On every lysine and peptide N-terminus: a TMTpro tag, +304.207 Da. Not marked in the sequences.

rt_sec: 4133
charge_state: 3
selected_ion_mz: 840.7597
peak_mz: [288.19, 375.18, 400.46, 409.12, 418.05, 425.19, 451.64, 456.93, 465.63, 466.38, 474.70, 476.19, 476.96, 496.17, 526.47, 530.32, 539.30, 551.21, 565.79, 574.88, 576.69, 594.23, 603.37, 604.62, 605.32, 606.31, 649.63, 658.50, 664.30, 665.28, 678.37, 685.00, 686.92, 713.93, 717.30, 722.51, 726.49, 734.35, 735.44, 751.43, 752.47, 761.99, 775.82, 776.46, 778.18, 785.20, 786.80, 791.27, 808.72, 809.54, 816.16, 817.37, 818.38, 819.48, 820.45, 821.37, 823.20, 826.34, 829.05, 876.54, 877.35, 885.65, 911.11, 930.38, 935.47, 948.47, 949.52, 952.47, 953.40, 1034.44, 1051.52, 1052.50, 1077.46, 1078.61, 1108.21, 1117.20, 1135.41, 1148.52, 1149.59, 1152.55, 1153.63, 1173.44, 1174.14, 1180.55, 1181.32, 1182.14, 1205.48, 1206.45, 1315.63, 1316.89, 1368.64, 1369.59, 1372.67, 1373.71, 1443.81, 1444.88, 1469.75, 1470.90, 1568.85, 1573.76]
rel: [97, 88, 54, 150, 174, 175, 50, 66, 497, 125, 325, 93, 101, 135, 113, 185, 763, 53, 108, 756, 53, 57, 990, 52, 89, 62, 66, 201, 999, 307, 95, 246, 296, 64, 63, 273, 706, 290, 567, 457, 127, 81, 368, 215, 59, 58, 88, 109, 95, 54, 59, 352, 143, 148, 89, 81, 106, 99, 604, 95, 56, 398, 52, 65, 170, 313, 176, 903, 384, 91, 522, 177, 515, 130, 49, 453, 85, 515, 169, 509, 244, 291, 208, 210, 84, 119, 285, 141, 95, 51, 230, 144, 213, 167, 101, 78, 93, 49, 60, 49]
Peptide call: GNEETLEAGYTVNSSPAAHIR, probability 99%
Molecular formula: C101[13C]7H171N29[15N]2O38; Monoisotopic mass: 2519.2577 Da; Error: -0.2 ppm; Source protein: DNA-directed RNA polymerase II subunit GRINL1A (Polr2m, Q6P6I6); Taxon: Mus musculus; Measured neutral mass: 2519.257 Da
Annotation: y6+ = 664.30, b9++ = 603.37, y9+ = 952.47, b8++ = 574.88, b11-H2O++ = 726.49, b11++ = 735.44, y10+ = 1051.52, b7+ = 1077.46, b8+ = 1148.52, y11+ = 1152.55, y7+ = 751.43, b19++ = 1117.20, b14++ = 885.65, y9+ M+1 = 953.40, b12-H2O++ = 775.82, b5-H2O+ = 817.37, b6+ = 948.47, y6+ M+1 = 665.28, y13++ = 686.92, b20++ = 1173.44, b4+ = 734.35, b9+ = 1205.48, y14++ = 722.51, b10++ = 685.00, y11+ M+1 = 1153.63, b10+ = 1368.64, y13+ = 1372.67, y12++ = 658.50, y10+ M+1 = 1052.50, b6+ M+1 = 949.52, y3+ = 425.19, y9-NH3+ = 935.47, b8+ M+1 = 1149.59, y13+ M+1 = 1373.71, b10+ M+1 = 1369.59, b9+ M+1 = 1206.45, y4+ = 496.17, b7+ M+1 = 1078.61, y7+ M+1 = 752.47, y10++ = 526.47, y14+ = 1443.81, y9++ = 476.96, y2+ = 288.19, b14-H2O++ = 876.54, y12+ = 1315.63, b2+ = 476.19, b11+ = 1469.75, b3+ = 605.32, y15++ = 786.80, y14+ M+1 = 1444.88, b6-H2O+ = 930.38, b4-NH3+ = 717.30, b12+ = 1568.85, y11++ = 576.69, b19-H2O++ = 1108.21, b11+ M+1 = 1470.90

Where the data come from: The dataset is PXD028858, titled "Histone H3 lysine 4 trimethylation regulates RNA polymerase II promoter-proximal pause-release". Sample origin: Mus musculus. Conditions of this sample: strain: E14 embryonic stem cells, DPY30-mAID; material: cells; extract: immunoprecipitate; mixed conditions: vehicle (DMSO) 0 h and auxin 8 h; anti-RNA polymerase II and IgG control pull-downs. The peptides result from digestion with trypsin. Spectra were recorded on Orbitrap Fusion Lumos using CID fragmentation. Fragments were measured at unit resolution, so match them within 0.5 m/z.